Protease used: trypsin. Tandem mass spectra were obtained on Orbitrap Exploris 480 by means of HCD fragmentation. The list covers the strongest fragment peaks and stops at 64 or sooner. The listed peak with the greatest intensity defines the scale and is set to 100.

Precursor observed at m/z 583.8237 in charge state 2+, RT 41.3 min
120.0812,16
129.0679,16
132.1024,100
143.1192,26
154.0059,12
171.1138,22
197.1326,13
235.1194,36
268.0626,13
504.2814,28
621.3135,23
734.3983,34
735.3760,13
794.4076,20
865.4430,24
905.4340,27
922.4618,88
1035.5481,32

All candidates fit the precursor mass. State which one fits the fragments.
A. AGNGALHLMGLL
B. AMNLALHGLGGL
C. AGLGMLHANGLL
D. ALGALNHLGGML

A, namely AGNGALHLMGLL.

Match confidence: almost certain
What each peak is:
mz,ion
132.1024,y1
129.0679,b2
621.3135,b7
734.3983,b8
865.4430,b9
922.4618,b10
1035.5481,b11
905.4340,b10-NH3
143.1192,internal GL-CO
171.1138,internal GL